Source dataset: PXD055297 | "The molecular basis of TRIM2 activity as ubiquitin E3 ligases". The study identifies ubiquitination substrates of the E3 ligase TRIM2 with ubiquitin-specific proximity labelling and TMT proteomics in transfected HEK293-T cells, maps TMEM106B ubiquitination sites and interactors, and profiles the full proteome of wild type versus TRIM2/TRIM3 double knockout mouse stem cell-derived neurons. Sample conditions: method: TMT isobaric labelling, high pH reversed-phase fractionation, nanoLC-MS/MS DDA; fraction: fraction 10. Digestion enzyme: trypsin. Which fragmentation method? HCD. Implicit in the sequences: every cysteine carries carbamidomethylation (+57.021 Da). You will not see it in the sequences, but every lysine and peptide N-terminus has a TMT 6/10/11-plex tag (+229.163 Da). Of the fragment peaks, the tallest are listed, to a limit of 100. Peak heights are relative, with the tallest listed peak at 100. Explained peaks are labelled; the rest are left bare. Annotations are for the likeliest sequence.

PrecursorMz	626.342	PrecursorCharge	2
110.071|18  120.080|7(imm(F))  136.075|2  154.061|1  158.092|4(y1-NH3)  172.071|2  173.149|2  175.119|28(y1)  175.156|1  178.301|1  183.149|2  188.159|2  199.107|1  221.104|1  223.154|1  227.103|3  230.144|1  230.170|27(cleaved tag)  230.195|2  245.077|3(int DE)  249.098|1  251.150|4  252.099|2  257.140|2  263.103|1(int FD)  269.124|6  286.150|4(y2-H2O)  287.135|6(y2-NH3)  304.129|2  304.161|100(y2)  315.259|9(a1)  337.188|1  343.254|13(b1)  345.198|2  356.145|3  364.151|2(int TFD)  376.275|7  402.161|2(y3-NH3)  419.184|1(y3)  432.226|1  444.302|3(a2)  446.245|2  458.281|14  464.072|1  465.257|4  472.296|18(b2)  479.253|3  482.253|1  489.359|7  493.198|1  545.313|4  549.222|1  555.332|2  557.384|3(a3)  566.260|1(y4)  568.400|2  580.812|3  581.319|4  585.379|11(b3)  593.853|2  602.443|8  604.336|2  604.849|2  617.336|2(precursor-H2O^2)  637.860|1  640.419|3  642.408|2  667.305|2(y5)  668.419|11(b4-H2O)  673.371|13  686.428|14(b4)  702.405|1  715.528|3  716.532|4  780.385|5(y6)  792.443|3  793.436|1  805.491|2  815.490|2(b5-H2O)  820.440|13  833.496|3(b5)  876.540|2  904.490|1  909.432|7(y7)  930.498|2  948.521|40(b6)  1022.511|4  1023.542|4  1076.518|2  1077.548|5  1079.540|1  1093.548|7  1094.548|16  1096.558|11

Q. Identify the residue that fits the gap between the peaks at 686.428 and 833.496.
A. The gap is 147.068, which matches phenylalanine (F), residue mass 147.068.

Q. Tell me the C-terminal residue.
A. That is arginine (R).

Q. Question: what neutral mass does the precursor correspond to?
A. Evaluating 2 × (m/z − 1.00728) gives 1250.669 Da.

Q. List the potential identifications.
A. IELTFDER (confidence 99%)

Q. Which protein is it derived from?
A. Neuropilin and tolloid-like protein 2 (Neto2, Q8BNJ6, Mus musculus), residues 84 to 91.

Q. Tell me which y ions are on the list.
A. y1, y2, y3, y4, y5, y6 and y7.

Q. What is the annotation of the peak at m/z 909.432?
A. What appears at m/z 909.432 is y7, namely the last 7 residues (ELTFDER), charge 1+.

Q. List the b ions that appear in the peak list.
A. b1, b2, b3, b4, b5 and b6.